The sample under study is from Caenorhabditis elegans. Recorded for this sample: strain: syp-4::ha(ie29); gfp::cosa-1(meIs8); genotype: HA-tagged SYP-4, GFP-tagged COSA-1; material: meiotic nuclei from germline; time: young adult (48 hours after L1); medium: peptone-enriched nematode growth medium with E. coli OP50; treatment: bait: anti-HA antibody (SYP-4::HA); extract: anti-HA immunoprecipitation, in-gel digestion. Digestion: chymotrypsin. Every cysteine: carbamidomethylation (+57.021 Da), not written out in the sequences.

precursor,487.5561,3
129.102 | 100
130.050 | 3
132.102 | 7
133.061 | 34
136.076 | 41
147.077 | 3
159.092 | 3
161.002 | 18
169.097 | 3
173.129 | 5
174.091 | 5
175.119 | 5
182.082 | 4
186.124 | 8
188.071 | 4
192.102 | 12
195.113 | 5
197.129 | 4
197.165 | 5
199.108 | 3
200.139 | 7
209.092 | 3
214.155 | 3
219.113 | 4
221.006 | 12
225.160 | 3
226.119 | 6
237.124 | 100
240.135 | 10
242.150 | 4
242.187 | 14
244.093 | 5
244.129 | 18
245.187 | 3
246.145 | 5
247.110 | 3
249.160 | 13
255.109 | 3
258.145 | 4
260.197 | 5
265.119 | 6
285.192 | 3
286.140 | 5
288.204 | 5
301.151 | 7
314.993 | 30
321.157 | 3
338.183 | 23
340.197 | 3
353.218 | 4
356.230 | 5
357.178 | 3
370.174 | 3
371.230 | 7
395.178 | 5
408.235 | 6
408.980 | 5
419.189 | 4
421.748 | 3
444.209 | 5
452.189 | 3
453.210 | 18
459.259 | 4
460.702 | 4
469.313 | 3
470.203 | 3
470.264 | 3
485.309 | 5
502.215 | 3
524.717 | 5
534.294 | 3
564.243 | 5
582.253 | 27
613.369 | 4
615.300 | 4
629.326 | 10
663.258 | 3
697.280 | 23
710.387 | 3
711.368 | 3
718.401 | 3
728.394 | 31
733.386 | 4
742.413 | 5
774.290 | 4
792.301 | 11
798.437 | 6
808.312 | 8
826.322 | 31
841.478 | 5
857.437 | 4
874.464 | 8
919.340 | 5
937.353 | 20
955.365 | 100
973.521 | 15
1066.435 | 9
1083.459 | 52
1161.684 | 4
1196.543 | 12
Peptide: TYLKEEDEDRY
Posterior probability: 99%
Mods: none
Theoretical neutral mass: 1459.6467 Da
Mass error: -0.2 ppm
Bonds covered: 9 of 10
Source protein: Large ribosomal subunit protein uL18 (rpl-5, P49405)
Position in protein: 208-218
Taxon: Caenorhabditis elegans
Observed mass: 1459.646 Da
Termini: one end was not made by the enzyme
Ions assigned: 136.076: Imm-Y; 182.082: y1; 237.124: a2; 240.135: internal-KE-H2O; 242.187: internal-LK; 247.110: b2-H2O; 258.145: internal-KE; 265.119: b2; 321.157: y2-NH3; 338.183: y2; 353.218: internal-LKE-H2O; 371.230: internal-LKE; 453.210: y3; 502.215: internal-KEED; 534.294: internal-YLKE; 564.243: y4-H2O; 582.253: y4; 697.280: y5; 808.312: y6-H2O; 826.322: y6; 937.353: y7-H2O; 955.365: y7; 1066.435: y8-NH3; 1083.459: y8; 1196.543: y9